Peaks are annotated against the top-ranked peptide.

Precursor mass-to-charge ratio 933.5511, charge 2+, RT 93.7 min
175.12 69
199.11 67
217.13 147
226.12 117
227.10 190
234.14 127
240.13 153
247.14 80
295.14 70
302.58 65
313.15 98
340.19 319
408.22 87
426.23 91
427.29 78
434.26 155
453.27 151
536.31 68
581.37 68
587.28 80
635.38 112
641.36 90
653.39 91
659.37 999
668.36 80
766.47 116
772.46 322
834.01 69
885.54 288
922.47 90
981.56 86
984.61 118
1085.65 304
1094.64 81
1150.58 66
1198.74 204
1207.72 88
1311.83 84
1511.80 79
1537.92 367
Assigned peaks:
- y6, 659.37
- y14, 1537.92
- y7, 772.46
- int. PEL, 340.19
- y10, 1085.65
- y8, 885.54
- y11, 1198.74
- int. PE, 227.10
- y4, 434.26
- int. PELL, 453.27
- y2, 234.14
- y9, 984.61
- int. PQ, 226.12
- int. PQS, 313.15
- b4, 426.23
- int. PELLTV, 653.39
- y6-18, 641.36
- b11, 1207.72
- b4-18, 408.22
- b9, 981.56
- y12, 1311.83
- b10, 1094.64
- b6, 668.36
- int. LLTV, 427.29
- int. PQS-18, 295.14
- int. PE-28, 199.11
First choice: AEKPELLTVILPQSLSK (secure)
Molecular formula: C85H148N20O26; Monoisotopic mass: 1865.0874 Da; Intensity explained: 79%; Bond coverage: 11 of 16; Source protein: Uncharacterized protein (KK1_025976, A0A151SB92); Protein positions: 203-219; Order not shown by the fragments: A1-K3, P12-Q13, S14-L15, S16-K17

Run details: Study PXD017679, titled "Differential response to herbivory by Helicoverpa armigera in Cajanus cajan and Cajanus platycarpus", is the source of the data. Species sampled: Cajanus cajan. The sample: material: leaf. Digestion protease: trypsin. Note that the instrument was Q Exactive HF.